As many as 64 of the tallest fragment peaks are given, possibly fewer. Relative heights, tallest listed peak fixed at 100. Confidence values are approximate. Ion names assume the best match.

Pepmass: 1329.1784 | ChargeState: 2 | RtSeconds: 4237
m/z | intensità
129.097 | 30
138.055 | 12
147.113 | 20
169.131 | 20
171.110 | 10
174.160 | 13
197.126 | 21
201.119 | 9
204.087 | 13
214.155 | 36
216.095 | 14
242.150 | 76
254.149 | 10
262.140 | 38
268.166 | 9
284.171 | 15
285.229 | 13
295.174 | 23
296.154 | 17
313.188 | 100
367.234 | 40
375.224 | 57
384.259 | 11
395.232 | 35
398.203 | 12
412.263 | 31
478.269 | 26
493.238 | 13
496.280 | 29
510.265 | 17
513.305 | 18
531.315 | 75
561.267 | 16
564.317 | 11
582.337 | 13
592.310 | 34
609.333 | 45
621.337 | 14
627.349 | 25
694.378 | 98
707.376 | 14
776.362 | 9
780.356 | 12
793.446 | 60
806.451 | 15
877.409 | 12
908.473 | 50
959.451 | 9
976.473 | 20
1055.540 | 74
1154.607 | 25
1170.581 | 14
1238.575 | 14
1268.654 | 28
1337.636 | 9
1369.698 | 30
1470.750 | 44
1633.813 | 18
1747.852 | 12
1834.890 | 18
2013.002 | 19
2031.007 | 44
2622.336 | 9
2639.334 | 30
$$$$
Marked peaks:
313.19  b3
694.38  y6
242.15  b2
531.32  y5
1055.54  y9
793.45  y7
375.22  y3
908.47  y8
609.33  b6-18
1470.75  y13
2031.01  y18
262.14  y2
214.16  a2
395.23  b4-17
1369.70  y12
496.28  b5-17
1268.65  y11
1154.61  y10
627.35  b6
295.17  b3-18
147.11  y1
2013.00  y18-18
1633.81  y14
513.31  b5
1834.89  y16
561.27  int. PVSNY
707.38  b7-17
1170.58  b11-17
398.20  int. NPVS
1747.85  y15
Candidate: QLAVTNPVSNYTTNVFDVYGVIDK 99%
Elemental formula: C120H185N29O39
Theoretical neutral mass: 2656.3384 Da
Explained intensity: 67%
Observed mass: 2656.342 Da
Termini: one end was not made by the enzyme

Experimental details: Digestion enzyme: trypsin.